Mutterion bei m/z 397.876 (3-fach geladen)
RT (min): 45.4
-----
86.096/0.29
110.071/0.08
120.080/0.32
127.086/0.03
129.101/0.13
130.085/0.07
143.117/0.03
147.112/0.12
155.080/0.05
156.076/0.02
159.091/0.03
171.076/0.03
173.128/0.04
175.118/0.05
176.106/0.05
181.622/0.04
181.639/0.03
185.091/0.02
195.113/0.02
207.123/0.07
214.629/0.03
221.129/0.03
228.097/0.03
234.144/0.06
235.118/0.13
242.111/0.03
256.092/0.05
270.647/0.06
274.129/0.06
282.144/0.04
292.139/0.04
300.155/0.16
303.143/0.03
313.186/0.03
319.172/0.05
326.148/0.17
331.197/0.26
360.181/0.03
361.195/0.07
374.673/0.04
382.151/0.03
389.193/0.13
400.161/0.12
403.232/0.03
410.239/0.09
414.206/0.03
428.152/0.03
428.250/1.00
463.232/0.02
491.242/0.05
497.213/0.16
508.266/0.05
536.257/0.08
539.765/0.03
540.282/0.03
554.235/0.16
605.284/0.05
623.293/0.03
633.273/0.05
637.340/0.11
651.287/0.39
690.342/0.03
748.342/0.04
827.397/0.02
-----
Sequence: LPGPHFDPPSK
Confidence in the match: very high, 99%
Alternatives: n/a
Mods: none
Theoretical neutral mass: 1190.6084 Da
Intensity explained: 69%
Bonds covered: 8 of 10
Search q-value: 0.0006
Source protein: (thale cress) hypothetical protein (At1g64850, A0A178WGJ4)
Precursor neutral mass: 1190.606 Da
Assignments:
immonium L/I	86.096
immonium H	110.071
immonium F	120.080
int PG-CO	127.086
y(1)-H2O	129.101
y(1)-NH3	130.085
y(1)	147.112
int PG	155.080
int PS	185.091
int PP	195.113
int PH-CO	207.123
y(4)++	214.629
y(2)	234.144
int PH	235.118
int PPS	282.144
int GPH	292.139
y(3)-H2O	313.186
y(3)	331.197
y(10)+++	360.181
int PGPH	389.193
int HFD	400.161
y(4)-H2O	410.239
y(7)++	414.206
y(4)	428.250
y(9)++	491.242
int PHFD	497.213
int PGPHF	536.257
y(10)++	539.765
int PGPHFD	651.287
y(6)	690.342
y(7)	827.397

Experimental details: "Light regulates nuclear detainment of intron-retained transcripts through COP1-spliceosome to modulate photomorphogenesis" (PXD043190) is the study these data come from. Source species: Arabidopsis thaliana. Conditions of this sample: genotype: DCS2 overexpression (YFP tag); treatment: immunoprecipitation bait DCS2 (YFP tag). The proteins were cleaved with trypsin. These are HCD spectra acquired on Orbitrap Fusion.